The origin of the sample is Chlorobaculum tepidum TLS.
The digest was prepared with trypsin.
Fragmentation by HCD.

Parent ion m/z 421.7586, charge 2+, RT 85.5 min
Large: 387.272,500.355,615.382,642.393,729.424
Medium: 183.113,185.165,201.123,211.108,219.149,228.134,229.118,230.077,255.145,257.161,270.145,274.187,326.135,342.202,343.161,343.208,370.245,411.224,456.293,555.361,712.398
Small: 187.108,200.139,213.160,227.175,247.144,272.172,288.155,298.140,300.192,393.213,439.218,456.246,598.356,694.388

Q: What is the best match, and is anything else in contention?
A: INDLLVR [confident]

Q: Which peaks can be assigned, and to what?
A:
* 729.424 = y6
* 615.382 = y5
* 500.355 = y4
* 387.272 = y3
* 712.398 = y6-NH3
* 343.161 = b3
* 274.187 = y2
* 201.123 = int(DL-CO)
* 257.161 = y2-NH3
* 228.134 = b2
* 211.108 = b2-NH3
* 230.077 = int(ND)
* 229.118 = int(DL)
* 326.135 = b3-NH3
* 370.245 = y3-NH3
* 342.202 = int(DLL)
* 185.165 = int(LV-CO)
* 200.139 = a2
* 213.160 = int(LV)
* 456.246 = b4
* 598.356 = y5-NH3
* 439.218 = b4-NH3
* 227.175 = int(LL)